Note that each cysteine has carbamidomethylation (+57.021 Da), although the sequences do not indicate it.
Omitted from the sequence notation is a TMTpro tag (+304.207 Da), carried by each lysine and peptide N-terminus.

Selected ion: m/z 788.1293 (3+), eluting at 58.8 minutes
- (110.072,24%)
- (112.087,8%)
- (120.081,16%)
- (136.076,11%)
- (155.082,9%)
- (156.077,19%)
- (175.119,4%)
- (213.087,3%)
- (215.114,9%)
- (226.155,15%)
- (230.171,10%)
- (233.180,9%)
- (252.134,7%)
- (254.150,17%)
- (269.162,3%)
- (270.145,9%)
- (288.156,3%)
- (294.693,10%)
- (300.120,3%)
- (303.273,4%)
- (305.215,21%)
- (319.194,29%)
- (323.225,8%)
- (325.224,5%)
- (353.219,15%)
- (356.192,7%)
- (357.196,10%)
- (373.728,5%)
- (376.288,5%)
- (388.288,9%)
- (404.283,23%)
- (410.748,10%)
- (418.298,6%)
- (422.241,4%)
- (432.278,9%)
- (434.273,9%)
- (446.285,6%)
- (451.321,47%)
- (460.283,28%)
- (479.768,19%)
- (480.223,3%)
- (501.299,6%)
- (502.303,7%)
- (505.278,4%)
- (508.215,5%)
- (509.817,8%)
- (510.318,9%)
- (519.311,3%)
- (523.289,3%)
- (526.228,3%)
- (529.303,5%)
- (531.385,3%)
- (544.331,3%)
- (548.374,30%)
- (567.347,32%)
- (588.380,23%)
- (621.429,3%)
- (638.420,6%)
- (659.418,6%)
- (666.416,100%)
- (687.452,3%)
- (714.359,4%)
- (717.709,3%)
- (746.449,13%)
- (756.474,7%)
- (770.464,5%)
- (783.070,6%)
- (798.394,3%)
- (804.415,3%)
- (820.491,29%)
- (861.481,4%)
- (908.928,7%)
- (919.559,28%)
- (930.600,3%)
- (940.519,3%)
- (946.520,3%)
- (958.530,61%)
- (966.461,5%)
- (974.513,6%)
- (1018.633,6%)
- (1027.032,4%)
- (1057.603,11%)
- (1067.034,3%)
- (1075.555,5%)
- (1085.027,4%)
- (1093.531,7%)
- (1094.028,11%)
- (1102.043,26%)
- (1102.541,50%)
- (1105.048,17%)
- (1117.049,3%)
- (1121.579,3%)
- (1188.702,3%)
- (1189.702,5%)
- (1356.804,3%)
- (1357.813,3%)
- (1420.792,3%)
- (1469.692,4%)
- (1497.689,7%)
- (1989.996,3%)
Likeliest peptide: VYVPGVVSTVVPDSAHK
Certainty: 0.99
Intensity explained: 51%
Bond coverage: 13 of 16
Source protein: Splicing factor U2AF 65 kDa subunit (U2AF2, P26368)
Observed mass: 2361.366 Da
Cleavage: one end was not made by the enzyme
Annotation: 110.072 H immonium | 136.076 Y immonium | 155.082 PG internal | 213.087 PD internal | 254.150 VPG internal | 270.145 VST-H2O internal | 288.156 VST internal | 294.693 y(2)++ | 300.120 PDS internal | 305.215 cleaved tag | 353.219 VPGV internal | 373.728 y(4)++ | 376.288 a(1) | 404.283 b(1) | 422.241 y(5)-H2O++ | 451.321 y(1) | 479.768 y(6)++ | 508.215 PDSAH internal | 529.303 y(7)++ | 567.347 b(2) | 588.380 y(2) | 638.420 a(3) | 659.418 y(3) | 666.416 b(3) | 746.449 y(4) | 820.491 b(5) | 861.481 y(5) | 919.559 b(6) | 940.519 y(6)-H2O | 958.530 y(6) | 1018.633 b(7) | 1057.603 y(7) | 1188.702 b(9)-H2O

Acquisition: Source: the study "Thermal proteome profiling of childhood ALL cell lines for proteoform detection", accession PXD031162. organism=Homo sapiens. Experimental condition: material: cells; health: childhood B cell precursor acute lymphoblastic leukemia; extract: soluble protein after heat treatment; fraction: 55. Protein cleavage by trypsin. Fragmentation: HCD; instrument: Q Exactive HF.